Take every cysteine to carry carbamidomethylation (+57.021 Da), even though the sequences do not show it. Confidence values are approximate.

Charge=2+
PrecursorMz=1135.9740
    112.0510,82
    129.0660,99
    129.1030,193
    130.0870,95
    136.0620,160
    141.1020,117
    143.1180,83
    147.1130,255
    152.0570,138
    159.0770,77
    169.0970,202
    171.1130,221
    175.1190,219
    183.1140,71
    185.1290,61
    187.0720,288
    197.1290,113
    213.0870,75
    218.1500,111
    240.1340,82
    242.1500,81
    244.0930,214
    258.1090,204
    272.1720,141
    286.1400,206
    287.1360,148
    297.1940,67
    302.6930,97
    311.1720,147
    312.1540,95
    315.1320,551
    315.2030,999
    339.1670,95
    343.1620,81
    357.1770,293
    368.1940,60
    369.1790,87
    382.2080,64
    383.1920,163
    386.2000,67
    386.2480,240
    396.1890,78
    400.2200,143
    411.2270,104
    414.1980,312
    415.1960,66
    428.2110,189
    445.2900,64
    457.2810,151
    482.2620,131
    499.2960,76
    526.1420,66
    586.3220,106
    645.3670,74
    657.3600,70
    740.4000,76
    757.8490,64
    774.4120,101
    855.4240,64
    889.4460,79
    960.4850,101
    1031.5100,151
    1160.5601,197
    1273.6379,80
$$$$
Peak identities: 175.1190 is y1 +R; 445.2900 is y4 +AAK; 645.3670 is y6 +AE; 774.4120 is y7 +E; 889.4460 is y8 +D; 960.4850 is y9 +A; 1031.5100 is y10 +A; 1160.5601 is y11 +E; 1273.6379 is y12 +I; 187.0720 is b2 +DA; 286.1400 is b3 +V; 159.0770 is a2
Call: DAVEDS[+79.9663]DDAIEAADEAEAAKR
P(correct): 99%
Modifications: phosphorylation on S6 | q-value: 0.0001 | Species: Neurospora crassa | Precursor neutral mass: 2269.933 Da

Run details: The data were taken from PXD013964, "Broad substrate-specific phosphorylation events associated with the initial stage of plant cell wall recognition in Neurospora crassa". Sample species: Neurospora crassa. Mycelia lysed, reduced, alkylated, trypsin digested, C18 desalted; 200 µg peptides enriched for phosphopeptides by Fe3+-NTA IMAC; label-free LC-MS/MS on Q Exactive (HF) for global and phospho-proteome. The peptides come from proteins digested with trypsin.